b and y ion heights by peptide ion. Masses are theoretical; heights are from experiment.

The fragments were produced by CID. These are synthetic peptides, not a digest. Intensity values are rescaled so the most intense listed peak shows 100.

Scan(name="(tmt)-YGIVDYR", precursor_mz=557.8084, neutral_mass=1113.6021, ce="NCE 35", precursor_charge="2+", peaks={175.119: (1, "y1"), 338.182: (71, "y2"), 393.234: (1, "b1"), 563.339: (1, "b3"), 662.407: (2, "b4"), 777.434: (100, "b5")})

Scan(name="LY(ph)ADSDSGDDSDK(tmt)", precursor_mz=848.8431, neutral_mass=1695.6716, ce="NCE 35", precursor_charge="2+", peaks={357.121: (18, "b2"), 376.276: (25, "y1"), 428.158: (9, "b3"), 491.303: (6, "y2"), 534.238: (2, "y8++"), 543.185: (15, "b4"), 577.754: (5, "y9++"), 578.335: (14, "y3"), 630.217: (9, "b5"), 635.268: (3, "y10++"), 670.786: (9, "y11++"), 693.362: (17, "y4"), 745.244: (18, "b6"), 792.301: (30, "y12++"), 808.389: (48, "y5"), 832.276: (100, "b7"), 865.410: (12, "y6"), 889.298: (2, "b8"), 952.442: (31, "y7"), 1004.324: (13, "b9"), 1067.469: (8, "y8"), 1119.351: (6, "b10"), 1154.501: (13, "y9"), 1206.383: (7, "b11"), 1269.528: (7, "y10"), 1321.410: (14, "b12"), 1340.565: (13, "y11")})

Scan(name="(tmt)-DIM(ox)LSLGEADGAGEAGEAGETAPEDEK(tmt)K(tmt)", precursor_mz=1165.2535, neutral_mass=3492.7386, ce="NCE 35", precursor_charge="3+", peaks={345.197: (2, "b1"), 367.270: (2, "y2++"), 376.276: (3, "y1"), 431.792: (20, "y3++"), 458.281: (3, "b2"), 489.305: (5, "y4++"), 553.827: (1, "y5++"), 602.353: (22, "y6++"), 605.317: (3, "b3"), 637.871: (7, "y7++"), 688.395: (8, "y8++"), 718.401: (6, "b4"), 733.534: (3, "y2"), 752.917: (2, "y9++"), 781.427: (9, "y10++"), 805.433: (5, "b5"), 816.946: (17, "y11++"), 862.576: (9, "y3"), 881.467: (3, "y12++"), 909.978: (11, "y13++"), 918.517: (9, "b6"), 945.496: (18, "y14++"), 975.538: (5, "b7"), 977.603: (5, "y4"), 1010.018: (1, "y15++"), 1038.528: (12, "y16++"), 1074.047: (2, "y17++"), 1102.558: (100, "y18++"), 1104.581: (11, "b8"), 1106.646: (5, "y5"), 1175.618: (3, "b9"), 1195.590: (10, "y20++"), 1203.698: (38, "y6"), 1260.111: (2, "y21++"), 1274.736: (10, "y7"), 1288.622: (14, "y22++"), 1290.645: (34, "b10"), 1345.164: (7, "y23++"), 1347.666: (3, "b11"), 1375.783: (10, "y8"), 1388.680: (10, "y24++"), 1418.703: (10, "b12"), 1445.222: (5, "y25++"), 1475.725: (2, "b13"), 1504.826: (2, "y9"), 1518.740: (3, "y26++"), 1559.742: (3, "b27++"), 1561.847: (8, "y10"), 1575.282: (1, "y27++"), 1604.768: (7, "b14"), 1632.885: (9, "y11"), 1675.805: (5, "b15"), 1732.826: (1, "b16"), 1818.948: (3, "y13"), 1861.869: (5, "b17"), 1889.986: (1, "y14"), 1932.906: (2, "b18")})

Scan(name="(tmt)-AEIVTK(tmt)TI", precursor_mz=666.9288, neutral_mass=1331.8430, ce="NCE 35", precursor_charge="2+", peaks={301.207: (17, "b1"), 430.250: (61, "b2"), 516.829: (3, "y7++"), 543.334: (44, "b3"), 550.858: (100, "b6++"), 590.407: (21, "y3"), 601.381: (39, "b7++"), 642.402: (35, "b4"), 691.455: (43, "y4"), 743.450: (14, "b5"), 790.524: (51, "y5"), 903.608: (41, "y6"), 1032.650: (27, "y7")})

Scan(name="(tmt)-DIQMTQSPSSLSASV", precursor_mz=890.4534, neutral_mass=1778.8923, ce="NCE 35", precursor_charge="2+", peaks={345.197: (9, "b1"), 363.187: (6, "y4"), 458.281: (9, "b2"), 476.271: (3, "y5"), 563.304: (2, "y6"), 586.340: (17, "b3"), 650.336: (2, "y7"), 717.380: (51, "b4"), 747.388: (53, "y8"), 818.428: (26, "b5"), 834.420: (59, "y9"), 946.487: (100, "b6"), 962.479: (10, "y10"), 1033.519: (84, "b7"), 1063.527: (22, "y11"), 1194.567: (7, "y12"), 1217.603: (10, "b9"), 1304.635: (7, "b10"), 1322.626: (5, "y13"), 1417.719: (26, "b11"), 1435.710: (1, "y14"), 1504.751: (5, "b12")})